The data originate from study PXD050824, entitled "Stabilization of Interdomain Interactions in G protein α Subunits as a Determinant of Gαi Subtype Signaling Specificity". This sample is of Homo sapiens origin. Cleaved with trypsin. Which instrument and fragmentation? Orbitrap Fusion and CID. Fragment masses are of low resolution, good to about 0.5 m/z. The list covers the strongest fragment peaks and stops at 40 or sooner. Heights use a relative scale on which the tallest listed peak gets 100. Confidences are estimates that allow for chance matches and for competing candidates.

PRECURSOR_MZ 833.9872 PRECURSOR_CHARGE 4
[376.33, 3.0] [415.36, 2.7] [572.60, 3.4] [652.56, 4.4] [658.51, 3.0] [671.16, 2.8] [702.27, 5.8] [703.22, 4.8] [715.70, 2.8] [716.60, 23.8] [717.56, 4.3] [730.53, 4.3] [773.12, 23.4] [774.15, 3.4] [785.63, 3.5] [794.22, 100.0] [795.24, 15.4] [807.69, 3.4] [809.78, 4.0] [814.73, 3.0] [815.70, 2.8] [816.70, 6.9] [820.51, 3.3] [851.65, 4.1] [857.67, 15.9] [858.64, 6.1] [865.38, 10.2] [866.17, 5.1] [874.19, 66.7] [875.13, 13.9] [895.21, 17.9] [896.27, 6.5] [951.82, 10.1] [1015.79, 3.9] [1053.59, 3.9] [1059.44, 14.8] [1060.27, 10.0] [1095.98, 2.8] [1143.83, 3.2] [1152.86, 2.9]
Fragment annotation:
376.33: y1
857.67: y6
658.51: y8++
794.22: y11++
851.65: y12++
895.21: y13++
951.82: y14++
1015.79: y15++
1152.86: y17++
415.36: b3++
572.60: b6++
652.56: b7++
716.60: b8++
773.12: b9++
816.70: b10++
874.19: b11++
865.38: b11-H2O++ or b11-NH3++
858.64: y6 isotope
Best match: [+229.1629]-LK[+229.1629]ESINC[+57.0215]QLSDPSSTK[+229.1629]PGTLLK[+229.1629] - secure, 99%
Molecular formula: C135[13C]16H258N32[15N]4O44S
Monoisotopic mass: 3331.9197 Da
Precursor mass error: +0.0 ppm
Cleavages seen: 11 of 21
Protein's organism: Homo sapiens
Measured neutral mass: 3331.920 Da
Order not shown by the fragments: L1-E3, S4-I5, P12-S14, T15-K16, P17-L21